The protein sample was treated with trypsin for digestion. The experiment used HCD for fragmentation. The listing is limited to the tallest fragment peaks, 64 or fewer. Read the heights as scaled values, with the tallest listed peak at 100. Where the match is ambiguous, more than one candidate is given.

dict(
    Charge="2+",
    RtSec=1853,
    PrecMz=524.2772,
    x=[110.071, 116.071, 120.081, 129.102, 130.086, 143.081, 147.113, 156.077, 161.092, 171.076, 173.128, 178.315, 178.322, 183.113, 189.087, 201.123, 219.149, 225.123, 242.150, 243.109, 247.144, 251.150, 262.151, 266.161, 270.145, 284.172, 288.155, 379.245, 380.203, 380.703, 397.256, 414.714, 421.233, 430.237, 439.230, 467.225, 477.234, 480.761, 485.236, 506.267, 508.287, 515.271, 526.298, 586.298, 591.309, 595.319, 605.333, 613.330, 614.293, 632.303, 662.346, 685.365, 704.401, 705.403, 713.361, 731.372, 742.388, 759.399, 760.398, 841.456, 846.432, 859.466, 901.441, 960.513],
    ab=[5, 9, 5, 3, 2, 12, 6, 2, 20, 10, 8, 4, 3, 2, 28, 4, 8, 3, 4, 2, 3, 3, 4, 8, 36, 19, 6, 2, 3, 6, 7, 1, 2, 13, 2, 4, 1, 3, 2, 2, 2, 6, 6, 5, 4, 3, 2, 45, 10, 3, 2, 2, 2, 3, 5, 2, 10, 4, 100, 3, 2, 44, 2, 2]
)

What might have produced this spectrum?
STVFSELHK (prob. 99%)

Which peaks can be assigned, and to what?
y(1) +K at 147.113, y(2) +H at 284.172, y(3) +L at 397.256, y(4) +E at 526.298, y(5) +S at 613.330, y(6) +F at 760.398, y(6) 2+ at 380.703, y(7) +V at 859.466, y(7) 2+ at 430.237, y(8) +T at 960.513, y(8) 2+ at 480.761, b(2) +ST at 189.087, b(3) +V at 288.155, b(8) at 901.441, y(1)-H2O at 129.102, y(1)-NH3 at 130.086, y(2)-H2O at 266.161, y(3)-H2O at 379.245, y(4)-H2O at 508.287, y(5)-H2O at 595.319, y(6)-H2O at 742.388, y(7)-H2O at 841.456, y(7)-H2O 2+ at 421.233, b(2)-H2O at 171.076, b(3)-H2O at 270.145, a(2) at 161.092, prec-H2O 2+ at 515.271, internal-TV-CO at 173.128, internal-TV-H2O at 183.113, internal-TV at 201.123, internal-VF-CO at 219.149, internal-VF at 247.144, internal-LH at 251.150, internal-SELH at 467.225, internal-FSEL at 477.234, imm. H at 110.071, imm. F at 120.081

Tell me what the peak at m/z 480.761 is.
Ion: y(8) 2+. m/z: 480.761. Corresponds to the last 8 residues (TVFSELHK), charge 2+.